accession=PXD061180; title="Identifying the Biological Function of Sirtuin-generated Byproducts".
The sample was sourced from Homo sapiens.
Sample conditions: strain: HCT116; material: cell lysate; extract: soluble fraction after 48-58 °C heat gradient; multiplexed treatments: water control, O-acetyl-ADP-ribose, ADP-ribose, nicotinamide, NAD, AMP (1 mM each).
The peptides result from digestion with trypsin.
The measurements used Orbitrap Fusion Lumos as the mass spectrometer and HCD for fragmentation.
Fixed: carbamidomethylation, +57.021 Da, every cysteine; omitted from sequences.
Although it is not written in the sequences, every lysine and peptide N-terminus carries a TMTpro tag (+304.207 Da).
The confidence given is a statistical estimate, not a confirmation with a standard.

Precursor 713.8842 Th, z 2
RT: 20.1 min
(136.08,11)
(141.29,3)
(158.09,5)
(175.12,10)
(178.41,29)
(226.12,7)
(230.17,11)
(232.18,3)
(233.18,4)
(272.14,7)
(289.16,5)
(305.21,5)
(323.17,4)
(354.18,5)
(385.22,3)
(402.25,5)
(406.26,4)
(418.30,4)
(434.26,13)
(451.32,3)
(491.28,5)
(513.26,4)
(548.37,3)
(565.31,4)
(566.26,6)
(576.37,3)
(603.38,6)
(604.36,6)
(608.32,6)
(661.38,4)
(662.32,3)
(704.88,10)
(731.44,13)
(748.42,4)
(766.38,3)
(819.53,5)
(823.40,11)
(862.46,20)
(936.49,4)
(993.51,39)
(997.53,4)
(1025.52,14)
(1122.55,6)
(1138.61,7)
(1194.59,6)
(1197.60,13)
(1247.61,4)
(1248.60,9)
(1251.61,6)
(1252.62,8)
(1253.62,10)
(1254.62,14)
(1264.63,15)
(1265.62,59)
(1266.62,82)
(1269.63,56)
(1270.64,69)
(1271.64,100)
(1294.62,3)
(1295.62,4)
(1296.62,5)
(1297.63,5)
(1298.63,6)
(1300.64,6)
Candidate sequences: {"EGLGSNYLGGR": "high"}
Chemical formula: C55[13C]7H100N16[15N]2O20; Share of listed intensity explained: 26%; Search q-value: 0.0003; Source protein: FAD-dependent oxidoreductase domain-containing protein 1 (FOXRED1, Q96CU9); Residues: 353-363; Measured neutral mass: 1425.754 Da; Order taken from the database: none
Peak identities:
(136.08,11) <imm Y>
(141.29,3) <?>
(158.09,5) <y1-NH3>
(175.12,10) <y1>
(178.41,29) <?>
(226.12,7) <?>
(230.17,11) <?>
(232.18,3) <?>
(233.18,4) <?>
(272.14,7) <y3-NH3>
(289.16,5) <y3>
(305.21,5) <whole tag>
(323.17,4) <?>
(354.18,5) <?>
(385.22,3) <y4-NH3>
(402.25,5) <y4>
(406.26,4) <a1>
(418.30,4) <?>
(434.26,13) <b1>
(451.32,3) <?>
(491.28,5) <b2>
(513.26,4) <?>
(548.37,3) <?>
(565.31,4) <y5>
(566.26,6) <?>
(576.37,3) <a3>
(603.38,6) <?>
(604.36,6) <b3>
(608.32,6) <?>
(661.38,4) <b4>
(662.32,3) <y6-NH3>
(704.88,10) <prec-H2O++>
(731.44,13) <?>
(748.42,4) <b5>
(766.38,3) <y7>
(819.53,5) <?>
(823.40,11) <y8>
(862.46,20) <b6>
(936.49,4) <y9>
(993.51,39) <y10>
(997.53,4) <a7>
(1025.52,14) <b7>
(1122.55,6) <?>
(1138.61,7) <b8>
(1194.59,6) <?>
(1197.60,13) <?>
(1247.61,4) <?>
(1248.60,9) <?>
(1251.61,6) <?>
(1252.62,8) <?>
(1253.62,10) <?>
(1254.62,14) <?>
(1264.63,15) <?>
(1265.62,59) <?>
(1266.62,82) <?>
(1269.63,56) <?>
(1270.64,69) <?>
(1271.64,100) <?>
(1294.62,3) <?>
(1295.62,4) <?>
(1296.62,5) <?>
(1297.63,5) <?>
(1298.63,6) <?>
(1300.64,6) <?>